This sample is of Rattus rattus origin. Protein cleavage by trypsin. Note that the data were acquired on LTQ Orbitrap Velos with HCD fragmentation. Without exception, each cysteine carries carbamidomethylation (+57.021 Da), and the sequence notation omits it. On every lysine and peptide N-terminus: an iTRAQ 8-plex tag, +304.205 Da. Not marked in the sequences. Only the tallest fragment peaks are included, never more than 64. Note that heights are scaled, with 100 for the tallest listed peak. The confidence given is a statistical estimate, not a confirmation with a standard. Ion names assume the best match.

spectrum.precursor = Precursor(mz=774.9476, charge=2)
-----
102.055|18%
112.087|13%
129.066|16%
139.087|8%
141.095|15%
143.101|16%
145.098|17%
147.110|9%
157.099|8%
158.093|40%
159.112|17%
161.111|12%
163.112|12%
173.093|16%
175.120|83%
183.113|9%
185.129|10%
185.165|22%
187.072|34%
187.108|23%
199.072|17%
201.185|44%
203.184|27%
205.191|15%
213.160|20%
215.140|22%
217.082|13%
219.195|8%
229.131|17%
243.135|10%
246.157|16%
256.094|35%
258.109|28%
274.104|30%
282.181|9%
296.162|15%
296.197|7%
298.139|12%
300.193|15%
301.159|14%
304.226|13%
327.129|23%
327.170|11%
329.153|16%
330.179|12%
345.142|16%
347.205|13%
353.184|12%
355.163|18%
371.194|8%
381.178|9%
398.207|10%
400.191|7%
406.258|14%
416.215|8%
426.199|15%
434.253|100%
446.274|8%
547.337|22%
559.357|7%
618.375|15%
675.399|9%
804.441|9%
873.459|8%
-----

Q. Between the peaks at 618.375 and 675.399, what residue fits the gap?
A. The peaks are 57.024 apart, matching glycine (G) with residue mass 57.021.

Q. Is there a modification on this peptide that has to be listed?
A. No modifications to list.

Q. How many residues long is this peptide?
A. 12 amino acid residues.

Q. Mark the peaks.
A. imm. E at 102.06, imm. R-NH3 at 112.09, y_1-NH3 at 158.09, y_1 at 175.12, y_2-NH3 at 229.13, y_2 at 246.16, int. GES-H2O at 256.09, int. AGE at 258.11, int. GES at 274.10, int. SVL-H2O at 282.18, int. SVL at 300.19, y_3-NH3 at 330.18, int. AGES at 345.14, y_3 at 347.21, int. IAGE at 371.19, a_1 at 406.26, b_1 at 434.25, y_4 at 446.27, b_2 at 547.34, y_5 at 559.36, b_3 at 618.38, b_4 at 675.40, b_5 at 804.44, b_6-H2O at 873.46

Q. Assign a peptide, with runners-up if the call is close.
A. EIAGESVLVTAR
Probability: 0.99

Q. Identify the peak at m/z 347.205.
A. What appears at m/z 347.205 is y_3, namely the last 3 residues (TAR), charge 1+.

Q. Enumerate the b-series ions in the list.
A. b1, b2, b3, b4 and b5.

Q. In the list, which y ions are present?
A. y1, y2, y3, y4 and y5.